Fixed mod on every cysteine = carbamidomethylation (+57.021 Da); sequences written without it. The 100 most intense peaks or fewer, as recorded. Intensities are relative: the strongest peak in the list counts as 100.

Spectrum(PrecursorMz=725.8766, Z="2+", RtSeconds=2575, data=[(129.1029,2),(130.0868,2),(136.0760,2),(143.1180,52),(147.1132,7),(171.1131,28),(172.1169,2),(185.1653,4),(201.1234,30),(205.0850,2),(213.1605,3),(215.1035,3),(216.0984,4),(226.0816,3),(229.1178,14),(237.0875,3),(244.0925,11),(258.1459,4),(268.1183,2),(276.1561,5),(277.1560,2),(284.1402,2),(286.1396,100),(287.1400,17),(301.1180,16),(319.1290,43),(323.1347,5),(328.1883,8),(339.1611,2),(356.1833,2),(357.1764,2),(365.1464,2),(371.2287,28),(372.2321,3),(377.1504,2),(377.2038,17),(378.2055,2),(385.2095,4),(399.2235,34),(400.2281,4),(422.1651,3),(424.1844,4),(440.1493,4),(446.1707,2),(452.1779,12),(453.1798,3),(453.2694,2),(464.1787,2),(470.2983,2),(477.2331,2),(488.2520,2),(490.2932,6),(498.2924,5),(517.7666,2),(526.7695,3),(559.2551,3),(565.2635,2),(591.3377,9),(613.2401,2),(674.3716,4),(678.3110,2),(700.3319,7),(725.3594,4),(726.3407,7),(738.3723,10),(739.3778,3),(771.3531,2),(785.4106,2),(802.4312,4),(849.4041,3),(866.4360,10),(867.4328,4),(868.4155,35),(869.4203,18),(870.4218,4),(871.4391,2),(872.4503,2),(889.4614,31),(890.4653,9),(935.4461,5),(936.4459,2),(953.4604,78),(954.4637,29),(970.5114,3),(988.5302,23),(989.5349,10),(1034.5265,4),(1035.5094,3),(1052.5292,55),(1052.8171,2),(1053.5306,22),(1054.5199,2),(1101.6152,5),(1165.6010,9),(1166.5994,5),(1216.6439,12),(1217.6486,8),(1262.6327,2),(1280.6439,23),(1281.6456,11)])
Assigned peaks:
  147.1132 y1 +K
  276.1561 y2 +E
  377.2038 y3 +T
  490.2932 y4 +L
  591.3377 y5 +T
  738.3723 y6 +M(ox)
  866.4360 y7 +Q
  953.4604 y8 +S
  477.2331 y8++
  1052.5292 y9 +V
  526.7695 y9++
  1165.6010 y10 +I
  1280.6439 y11 +D
  171.1131 b2 +AV
  286.1396 b3 +D
  399.2235 b4 +I
  498.2924 b5 +V
  129.1029 y1-H2O
  130.0868 y1-NH3
  674.3716 y6-CH4SO
  802.4312 y7-CH4SO
  849.4041 y7-NH3
  889.4614 y8-CH4SO
  935.4461 y8-H2O
  988.5302 y9-CH4SO
  1034.5265 y9-H2O
  1035.5094 y9-NH3
  517.7666 y9-H2O++
  1101.6152 y10-CH4SO
  1216.6439 y11-CH4SO
  1262.6327 y11-H2O
  143.1180 a2
  258.1459 a3
  371.2287 a4
  470.2983 a5
  185.1653 internal IV-CO
  201.1234 internal DI-CO
  213.1605 internal IV
  215.1035 internal VD
  216.0984 internal SQ
  229.1178 internal DI
  328.1883 internal VDI
  377.1504 internal QM(ox)T
  464.1787 internal SQM(ox)T
  172.1169 b2 iso1
  287.1400 b3 iso1
  372.2321 a4 iso1
  378.2055 y3 iso1
  400.2281 b4 iso1
  739.3778 y6 iso1
  867.4328 y7 iso1
  890.4653 y8-CH4SO iso1
  936.4459 y8-H2O iso1
  954.4637 y8 iso1
  989.5349 y9-CH4SO iso1
  1053.5306 y9 iso1
  1166.5994 y10 iso1
  1217.6486 y11-CH4SO iso1
  1281.6456 y11 iso1
Likeliest peptide: AVDIVSQM(ox)TLTEK, probability 99%
Share of listed intensity explained: 77%
Protein: Probable beta-glucosidase A (bglA, Q2UUD6)
Residues the ladder does not order: A1-V2

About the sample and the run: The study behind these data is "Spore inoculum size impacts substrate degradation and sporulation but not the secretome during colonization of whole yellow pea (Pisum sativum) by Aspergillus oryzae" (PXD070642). The study covers Lathyrus oleraceus and Aspergillus oryzae RIB40. The study asks how spore inoculum size affects solid-state fermentation of whole yellow pea by Aspergillus oryzae, grown for 7 days. Aqueous extracts of colonized peas from different inoculum sizes were compared by secretome proteomics, alongside enzyme assays, colonization, biomass loss and sporulation. Sample conditions: material: aqueous extract of colonized pea; time: 7 days; medium: whole yellow pea (solid-state fermentation). Proteolysis was carried out with trypsin. MS used: Orbitrap Exploris 480.